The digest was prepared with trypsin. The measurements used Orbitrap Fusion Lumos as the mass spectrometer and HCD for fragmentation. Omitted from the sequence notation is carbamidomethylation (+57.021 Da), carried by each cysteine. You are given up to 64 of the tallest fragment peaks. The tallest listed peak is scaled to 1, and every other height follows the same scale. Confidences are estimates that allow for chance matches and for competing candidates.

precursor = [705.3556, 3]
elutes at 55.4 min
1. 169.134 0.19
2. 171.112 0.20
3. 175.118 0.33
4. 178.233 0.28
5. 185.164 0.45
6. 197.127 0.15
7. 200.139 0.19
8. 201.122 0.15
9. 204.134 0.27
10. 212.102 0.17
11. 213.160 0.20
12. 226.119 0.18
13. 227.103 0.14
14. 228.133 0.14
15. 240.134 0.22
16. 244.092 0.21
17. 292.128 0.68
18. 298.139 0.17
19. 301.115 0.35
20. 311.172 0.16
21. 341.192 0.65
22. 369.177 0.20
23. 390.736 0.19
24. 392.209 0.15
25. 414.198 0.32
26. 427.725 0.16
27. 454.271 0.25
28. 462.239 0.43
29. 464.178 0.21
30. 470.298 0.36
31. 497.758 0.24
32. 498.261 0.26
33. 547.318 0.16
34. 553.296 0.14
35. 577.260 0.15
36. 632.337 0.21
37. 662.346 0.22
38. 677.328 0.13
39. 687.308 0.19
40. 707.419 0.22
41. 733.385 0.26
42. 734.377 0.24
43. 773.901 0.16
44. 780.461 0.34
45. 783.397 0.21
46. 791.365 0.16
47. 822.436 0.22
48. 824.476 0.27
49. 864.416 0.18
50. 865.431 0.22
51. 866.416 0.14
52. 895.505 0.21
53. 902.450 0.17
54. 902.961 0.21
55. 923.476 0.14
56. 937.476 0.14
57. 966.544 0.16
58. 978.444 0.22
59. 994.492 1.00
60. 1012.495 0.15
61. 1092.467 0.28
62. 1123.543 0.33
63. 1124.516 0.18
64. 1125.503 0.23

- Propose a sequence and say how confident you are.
  VLKEPVNLEGDDAS(ph)LIHGK
Reliability: 0.99

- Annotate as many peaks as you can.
  204.134 = y2, 341.192 = y3, 454.271 = y4, 1092.467 = y10, 213.160 = b2, 470.298 = b4, 780.461 = b7, 390.736 = b7 2+, 707.419 = y7-H3PO4, 822.436 = y8-H3PO4, 937.476 = y9-H3PO4, 994.492 = y10-H3PO4, 497.758 = y10-H3PO4 2+, 1123.543 = y11-H3PO4, 773.901 = y15-H3PO4 2+, 902.450 = y17-H3PO4 2+, 185.164 = a2, 311.172 = internal PVN, 414.198 = internal NLEG, 553.296 = internal PVNLE, 498.261 = y10-H3PO4 2+ isotope

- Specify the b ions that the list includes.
  b2, b4 and b7.

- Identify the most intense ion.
  The annotation at m/z 994.492 is y10-H3PO4, which stands for the last 10 residues (GDDASLIHGK), charge 1+ after loss of phosphoric acid.